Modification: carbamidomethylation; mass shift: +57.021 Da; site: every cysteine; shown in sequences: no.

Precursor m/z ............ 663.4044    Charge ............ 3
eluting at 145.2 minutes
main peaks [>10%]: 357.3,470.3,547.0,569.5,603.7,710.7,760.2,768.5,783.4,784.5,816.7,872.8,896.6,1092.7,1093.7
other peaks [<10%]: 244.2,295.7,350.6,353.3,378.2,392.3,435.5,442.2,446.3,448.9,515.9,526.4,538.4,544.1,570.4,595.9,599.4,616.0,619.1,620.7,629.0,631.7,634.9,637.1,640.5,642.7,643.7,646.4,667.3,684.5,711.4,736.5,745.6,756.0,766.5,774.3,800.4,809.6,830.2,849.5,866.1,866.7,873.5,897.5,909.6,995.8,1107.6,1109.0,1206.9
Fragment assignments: 244.2 is y(2), 357.3 is y(3), 470.3 is y(4), 569.5 is y(5), 640.5 is y(6), 768.5 is y(7), 995.8 is y(9), 1092.7 is y(10), 547.0 is y(10)^2, 603.7 is y(11)^2, 684.5 is b(8), 783.4 is b(9), 896.6 is b(10), 448.9 is b(10)^2, 1107.6 is b(12), 710.7 is b(15)^2, 760.2 is b(16)^2, 816.7 is b(17)^2, 599.4 is a(7), 784.5 is b(9) M+1, 897.5 is b(10) M+1, 1093.7 is y(10) M+1
Best candidate: VTIAQGGGVLPNIQAVLLPK
Confidence: near certain, 99%
Chemical formula: C91H158N24O25; Precursor error: +4.2 ppm; Explained intensity: 70%; Backbone bonds with an ion: 11 of 19; Protein match: Histone H2A (A0A8I3NEW3); Protein positions: 71-90; Taxon: Canis lupus; Observed mass: 1987.191 Da; Order not shown by the fragments: V1-G8, P19-K20

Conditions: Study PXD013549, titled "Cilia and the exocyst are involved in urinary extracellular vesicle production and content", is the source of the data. The origin of the sample is Canis lupus familiaris. Sample conditions: strain: MDCK; material: extracellular vesicles from conditioned medium; medium: MEM with 5% exosome-depleted FBS; extract: ultracentrifugation pellet, tryptic digest. The protease used was trypsin. For these measurements the instrument was LTQ Orbitrap Elite. Expect fragment mass errors of up to 0.5 m/z.